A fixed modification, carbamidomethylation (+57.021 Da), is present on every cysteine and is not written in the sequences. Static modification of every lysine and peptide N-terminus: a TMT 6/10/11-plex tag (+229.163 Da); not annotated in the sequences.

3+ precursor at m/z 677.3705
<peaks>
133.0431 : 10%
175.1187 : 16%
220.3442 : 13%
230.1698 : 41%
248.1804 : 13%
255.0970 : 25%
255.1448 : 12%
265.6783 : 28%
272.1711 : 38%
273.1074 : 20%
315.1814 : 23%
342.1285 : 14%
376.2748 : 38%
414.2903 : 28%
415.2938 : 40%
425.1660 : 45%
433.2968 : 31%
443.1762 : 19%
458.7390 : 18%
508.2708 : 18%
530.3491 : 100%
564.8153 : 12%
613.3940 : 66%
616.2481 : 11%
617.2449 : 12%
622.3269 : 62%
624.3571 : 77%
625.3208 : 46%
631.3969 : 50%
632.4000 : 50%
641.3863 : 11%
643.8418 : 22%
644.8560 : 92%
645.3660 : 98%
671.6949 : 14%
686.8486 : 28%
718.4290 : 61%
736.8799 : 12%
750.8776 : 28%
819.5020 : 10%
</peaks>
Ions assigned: 376.2748 -> y1 | 433.2968 -> y2 | 530.3491 -> y3 | 265.6783 -> y3 2+ | 315.1814 -> b3 2+ | 458.7390 -> b6 2+ | 508.2708 -> b7 2+ | 564.8153 -> b8 2+ | 622.3269 -> b9 2+ | 686.8486 -> b10 2+ | 750.8776 -> b11 2+ | 641.3863 -> y4-NH3 | 671.6949 -> precursor-NH3 3+ | 230.1698 -> cleaved tag
Candidates:
#1 RQDGTEVLDEQPGK 0.99
Mods: only the fixed ones; Calculated monoisotopic mass: 2029.0846 Da; Precursor error: +2.5 ppm; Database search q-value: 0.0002; Order taken from the database: R1-D3, G4-E6

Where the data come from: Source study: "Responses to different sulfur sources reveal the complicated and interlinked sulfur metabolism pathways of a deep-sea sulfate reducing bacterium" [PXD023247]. Sample origin: Oceanidesulfovibrio marinus. Conditions of this sample: run type: fraction series; strain: CS1; material: cells. Peptides were produced with trypsin as the protease. Data were collected with HCD fragmentation on Q Exactive Plus.